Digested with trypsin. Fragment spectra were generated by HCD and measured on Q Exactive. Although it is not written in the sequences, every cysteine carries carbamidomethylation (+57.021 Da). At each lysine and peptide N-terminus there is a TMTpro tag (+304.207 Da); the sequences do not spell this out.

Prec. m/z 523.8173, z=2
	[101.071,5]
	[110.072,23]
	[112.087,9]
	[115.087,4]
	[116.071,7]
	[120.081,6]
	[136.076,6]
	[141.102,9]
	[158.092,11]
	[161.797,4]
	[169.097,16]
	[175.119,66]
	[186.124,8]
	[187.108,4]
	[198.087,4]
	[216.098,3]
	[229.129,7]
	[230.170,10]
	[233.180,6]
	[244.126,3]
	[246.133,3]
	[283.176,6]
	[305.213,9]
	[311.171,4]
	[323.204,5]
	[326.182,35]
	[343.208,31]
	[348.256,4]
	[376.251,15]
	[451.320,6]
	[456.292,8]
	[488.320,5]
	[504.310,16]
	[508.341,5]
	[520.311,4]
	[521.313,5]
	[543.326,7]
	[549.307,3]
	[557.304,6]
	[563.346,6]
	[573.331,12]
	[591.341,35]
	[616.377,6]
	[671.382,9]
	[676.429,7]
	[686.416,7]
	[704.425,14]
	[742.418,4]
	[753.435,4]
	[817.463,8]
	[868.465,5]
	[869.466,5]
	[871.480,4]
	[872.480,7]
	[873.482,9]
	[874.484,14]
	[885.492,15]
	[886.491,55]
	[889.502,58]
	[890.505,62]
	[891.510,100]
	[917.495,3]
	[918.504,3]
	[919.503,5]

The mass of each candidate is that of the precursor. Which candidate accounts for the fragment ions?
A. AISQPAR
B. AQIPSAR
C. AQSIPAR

Answer: C, AQSIPAR.

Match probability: 98%
Peak labels: 101.071 -> immonium Q; 112.087 -> immonium R-NH3; 158.092 -> y1-NH3; 175.119 -> y1; 229.129 -> y2-NH3; 305.213 -> tag ion; 326.182 -> y3-NH3; 343.208 -> y3; 348.256 -> a1; 376.251 -> b1; 456.292 -> y4; 504.310 -> b2; 543.326 -> y5; 563.346 -> a3; 573.331 -> b3-H2O; 591.341 -> b3; 671.382 -> y6; 676.429 -> a4; 686.416 -> b4-H2O; 704.425 -> b4